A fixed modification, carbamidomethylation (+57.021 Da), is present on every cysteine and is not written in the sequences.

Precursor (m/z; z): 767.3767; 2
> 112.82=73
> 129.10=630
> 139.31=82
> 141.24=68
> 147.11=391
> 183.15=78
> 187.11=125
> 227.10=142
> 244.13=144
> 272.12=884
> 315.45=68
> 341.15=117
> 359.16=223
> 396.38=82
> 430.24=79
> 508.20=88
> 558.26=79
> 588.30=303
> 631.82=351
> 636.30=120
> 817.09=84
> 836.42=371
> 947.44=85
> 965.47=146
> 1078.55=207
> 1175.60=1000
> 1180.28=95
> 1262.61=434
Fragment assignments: 147.11 y(1) +K, 508.20 y(4) +DMD, 636.30 y(5) +K, 836.42 y(7) +SI, 965.47 y(8) +E, 1078.55 y(9) +L, 1175.60 y(10) +P, 588.30 y(10)^2, 1262.61 y(11) +S, 631.82 y(11)^2, 272.12 b(3) +DGV, 359.16 b(4) +S, 129.10 y(1)-18, 947.44 y(8)-18, 341.15 b(4)-18, 244.13 a(3), 187.11 int. VS
Best candidate: DGVSPLESIKDMDK (very high)
Modified residues: none
Formula: C64H108N16O25S
Theoretical neutral mass: 1532.7392 Da
Mass error: -0.2 ppm
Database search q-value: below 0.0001
Taxon: Nitrososphaera viennensis
Measured neutral mass: 1532.739 Da
Residues the ladder does not order: D1-V3, S8-I9, D11-D13

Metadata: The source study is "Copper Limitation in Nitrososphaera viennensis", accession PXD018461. Sample origin: Nitrososphaera viennensis EN76. Experimental condition: strain: EN76; material: cells; treatment: copper limitation (TETA chelator); time: 13 days; extract: TRIzol protein extract. Protease: trypsin. These spectra were measured on Q Exactive Plus. Peaks come from MaxQuant's processed lists, in which most multiply charged fragments are given as 1+.